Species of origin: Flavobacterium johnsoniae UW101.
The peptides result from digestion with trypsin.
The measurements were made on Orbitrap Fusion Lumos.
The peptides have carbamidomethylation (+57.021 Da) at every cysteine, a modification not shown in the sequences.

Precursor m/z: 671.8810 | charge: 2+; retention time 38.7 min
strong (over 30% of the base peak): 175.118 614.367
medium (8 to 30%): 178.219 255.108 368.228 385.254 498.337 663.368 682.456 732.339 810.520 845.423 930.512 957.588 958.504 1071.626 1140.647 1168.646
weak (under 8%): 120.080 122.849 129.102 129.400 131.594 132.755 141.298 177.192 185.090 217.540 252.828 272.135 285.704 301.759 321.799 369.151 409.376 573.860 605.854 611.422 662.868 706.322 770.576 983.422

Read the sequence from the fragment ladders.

Neutral mass 1341.747 Da (precursor m/z 671.8810, 2+).

y series, reading in from the C-terminus, initial value water plus a proton (19.018):
y1 175.118: +156.100 = R
y3 385.254: +210.136 = maybe L/I + P; order not shown
y4 498.337: +113.083 = L/I
y5 611.422: +113.085 = L/I
y6 682.456: +71.034 = A
y7 810.520: +128.064 = Q
y8 957.588: +147.068 = F
y9 1071.626: +114.038 = N
What is left from the last y ion to MH+: 271.13 = maybe D + R; order not shown

b series, read from the N-terminus, beginning at a proton (1.007):
b2 272.135: +271.128 = maybe D + R; order not shown
b(n) 732.339: +460.204 = a gap (residues unknown)
b(n) 845.423: +113.084 = L/I
b(n) 958.504: +113.081 = L/I
b(n) 1168.646: +210.142 = maybe L/I + P; order not shown
MH+ minus water minus the last b ion: 156.10 = R

Sequence with mass gaps: <gap 271.128>NFQALL<gap 210.142>R. L is written for L/I.

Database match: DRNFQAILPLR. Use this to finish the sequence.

DR weighs 271.128, for the gap of 271.128.
PL weighs 210.137, for the gap of 210.142.
The peptide's calculated mass is 1341.752 Da.

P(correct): 0.99
Annotated peaks:
- imm. F, 120.080
- y1, 175.118
- b2-NH3, 255.108
- b2, 272.135
- y3-NH3, 368.228
- b3-NH3, 369.151
- y3, 385.254
- y4, 498.337
- y10-NH3++, 605.854
- y5, 611.422
- y10++, 614.367
- parent-NH3++, 663.368
- y6, 682.456
- b6, 732.339
- y7, 810.520
- b7, 845.423
- a8, 930.512
- y8, 957.588
- b8, 958.504
- y9, 1071.626
- a10, 1140.647
- b10, 1168.646